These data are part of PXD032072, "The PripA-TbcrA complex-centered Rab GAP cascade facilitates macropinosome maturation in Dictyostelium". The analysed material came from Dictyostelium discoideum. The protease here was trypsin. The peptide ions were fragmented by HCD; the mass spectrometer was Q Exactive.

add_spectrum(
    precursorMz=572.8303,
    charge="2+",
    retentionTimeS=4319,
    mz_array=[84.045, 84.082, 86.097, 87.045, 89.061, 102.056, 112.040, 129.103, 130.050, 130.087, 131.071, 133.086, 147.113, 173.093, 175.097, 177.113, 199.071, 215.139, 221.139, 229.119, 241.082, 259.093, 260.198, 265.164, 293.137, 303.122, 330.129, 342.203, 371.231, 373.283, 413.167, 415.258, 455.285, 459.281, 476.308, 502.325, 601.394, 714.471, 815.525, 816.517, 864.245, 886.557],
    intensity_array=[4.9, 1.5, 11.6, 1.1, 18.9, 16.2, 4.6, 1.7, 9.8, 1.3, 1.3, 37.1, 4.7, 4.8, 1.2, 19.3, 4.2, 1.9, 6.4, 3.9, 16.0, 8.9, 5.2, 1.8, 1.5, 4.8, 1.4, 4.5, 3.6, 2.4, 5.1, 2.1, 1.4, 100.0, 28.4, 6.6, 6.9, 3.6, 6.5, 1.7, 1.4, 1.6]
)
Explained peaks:
  84.045 E-18 immonium
  84.082 K-17 immonium
  86.097 L/I immonium
  102.056 a1
  129.103 y1-18
  130.050 b1
  130.087 y1-17
  147.113 y1
  241.082 b2-18
  259.093 b2
  260.198 y2
  330.129 b3
  342.203 int. IVE
  373.283 y3
  413.167 b4-18
  455.285 int. IVEL
  502.325 y4
  601.394 y5
  714.471 y6
  815.525 y7
  886.557 y8
Call: [+42.0106]-SEATIVELLK (confidence 0.99)
Modifications: acetylation on the N-terminus
Chemical formula: C51H89N11O18
Calculated monoisotopic mass: 1143.6387 Da
Error: +6.4 ppm
Bonds covered: 9 of 9
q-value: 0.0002
Protein match: Adenylyl cyclase-associated protein (cap, P54654)
Residues: 2-11
Neutral mass: 1143.646 Da
Order taken from the database: none